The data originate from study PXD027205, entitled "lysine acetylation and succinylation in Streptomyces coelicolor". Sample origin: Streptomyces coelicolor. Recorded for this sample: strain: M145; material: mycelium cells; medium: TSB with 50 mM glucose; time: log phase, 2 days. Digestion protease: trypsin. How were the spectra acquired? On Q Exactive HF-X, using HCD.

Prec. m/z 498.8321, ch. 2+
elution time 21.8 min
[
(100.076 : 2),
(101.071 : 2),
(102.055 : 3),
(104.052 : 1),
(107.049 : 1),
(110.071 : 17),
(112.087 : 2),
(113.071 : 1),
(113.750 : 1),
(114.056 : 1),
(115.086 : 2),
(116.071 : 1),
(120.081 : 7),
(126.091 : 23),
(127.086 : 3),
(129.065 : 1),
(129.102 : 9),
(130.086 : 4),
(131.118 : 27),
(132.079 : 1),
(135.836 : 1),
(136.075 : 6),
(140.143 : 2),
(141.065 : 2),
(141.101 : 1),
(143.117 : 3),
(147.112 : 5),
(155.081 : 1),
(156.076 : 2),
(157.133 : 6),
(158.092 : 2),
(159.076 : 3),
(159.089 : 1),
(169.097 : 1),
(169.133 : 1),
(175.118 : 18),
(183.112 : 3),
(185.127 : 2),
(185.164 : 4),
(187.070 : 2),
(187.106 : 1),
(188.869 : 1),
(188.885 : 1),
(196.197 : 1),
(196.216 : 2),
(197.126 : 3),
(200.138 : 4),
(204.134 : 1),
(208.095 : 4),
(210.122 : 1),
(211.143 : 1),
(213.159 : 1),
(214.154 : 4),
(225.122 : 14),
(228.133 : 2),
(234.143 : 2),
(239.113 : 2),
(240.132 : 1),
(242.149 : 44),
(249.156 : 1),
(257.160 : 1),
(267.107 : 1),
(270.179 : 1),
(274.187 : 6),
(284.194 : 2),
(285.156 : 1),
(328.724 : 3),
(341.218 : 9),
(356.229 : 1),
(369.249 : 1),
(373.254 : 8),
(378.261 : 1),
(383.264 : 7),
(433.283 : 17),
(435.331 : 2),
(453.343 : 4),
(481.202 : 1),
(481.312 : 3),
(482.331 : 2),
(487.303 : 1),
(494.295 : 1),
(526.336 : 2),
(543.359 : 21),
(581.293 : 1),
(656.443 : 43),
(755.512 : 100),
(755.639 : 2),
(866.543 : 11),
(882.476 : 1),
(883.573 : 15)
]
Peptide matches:
1) IQVIK(+42.01)VVR [firm, 99%]
Mods: acetylation on K5
Calculated monoisotopic mass: 995.6492 Da
Error: +0.5 ppm
Share of listed intensity explained: 66%
Bonds covered: 7 of 7
Source protein: Large ribosomal subunit protein bL12 (rplL, P41102)
Position in protein: 73-80
Measured neutral mass: 995.650 Da
What each peak is:
m/z 101.07: imm. Q
m/z 112.09: imm. R-NH3
m/z 126.09: imm. K(ac)-NH3
m/z 143.12: imm. K(ac)
m/z 158.09: y(1)-NH3
m/z 175.12: y(1)
m/z 185.16: int VI-CO
m/z 200.14: int QV-CO
m/z 213.16: int VI
m/z 214.15: a(2)
m/z 225.12: b(2)-NH3
m/z 228.13: int QV
m/z 242.15: b(2)
m/z 257.16: y(2)-NH3
m/z 270.18: int K(+42.01)V
m/z 274.19: y(2)
m/z 284.19: int IK(+42.01)
m/z 328.72: y(5)++
m/z 341.22: b(3)
m/z 356.23: y(3)-NH3
m/z 369.25: int K(+42.01)VV
m/z 373.25: y(3)
m/z 378.26: y(6)++
m/z 383.26: int VIK(+42.01)
m/z 482.33: int VIK(+42.01)V
m/z 526.34: y(4)-NH3
m/z 543.36: y(4)
m/z 656.44: y(5)
m/z 755.51: y(6)
m/z 866.54: y(7)-NH3
m/z 883.57: y(7)